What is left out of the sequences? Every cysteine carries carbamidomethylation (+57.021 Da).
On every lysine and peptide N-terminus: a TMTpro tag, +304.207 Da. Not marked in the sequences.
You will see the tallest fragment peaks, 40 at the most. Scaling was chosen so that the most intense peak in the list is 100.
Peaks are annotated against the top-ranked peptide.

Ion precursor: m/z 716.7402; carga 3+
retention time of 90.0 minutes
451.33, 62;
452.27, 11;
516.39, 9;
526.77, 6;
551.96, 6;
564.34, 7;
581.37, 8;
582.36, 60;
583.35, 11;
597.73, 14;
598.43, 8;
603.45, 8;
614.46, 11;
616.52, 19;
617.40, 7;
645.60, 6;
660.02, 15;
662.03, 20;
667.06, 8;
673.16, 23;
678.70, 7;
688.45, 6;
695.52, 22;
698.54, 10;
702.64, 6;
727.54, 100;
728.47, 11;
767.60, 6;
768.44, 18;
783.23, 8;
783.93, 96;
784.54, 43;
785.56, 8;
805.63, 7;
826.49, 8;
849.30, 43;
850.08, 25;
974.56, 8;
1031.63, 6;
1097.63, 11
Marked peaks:
| m/z | ion |
|---|---|
| 451.33 | y1 |
| 452.27 | y1 isotope |
| 516.39 | b7^2+ |
| 564.34 | y2-18 |
| 582.36 | y2 |
| 583.35 | y2 isotope |
| 597.73 | b8^2+ |
| 662.03 | b9^2+ |
| 695.52 | y3 |
| 727.54 | b10^2+ |
| 783.93 | b11^2+ |
| 826.49 | y4 |
| 849.30 | b12^2+ |
| 974.56 | b6 |
| 1031.63 | b7 |
Likeliest peptide: LTVENIGYQMLMK
Chance of being right: 0.99
Explained intensity: 62% | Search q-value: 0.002 | Protein match: SURP and G-patch domain-containing protein 1 (SUGP1, Q8IWZ8) | Location: 560-572 | Observed mass: 2147.199 Da | Order not shown by the fragments: L1-I6

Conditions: Organism: Homo sapiens. Sample conditions: material: retina (macular punch inferior to fovea); mixed in multiplex: post-mortem interval 12 h and 18 h, 7 donors; fraction: high pH fraction 33% acetonitrile. The digest was prepared with trypsin. Fragmentation: CID; instrument: Orbitrap Eclipse. Low-resolution MS/MS; allow 0.5 m/z on fragment masses.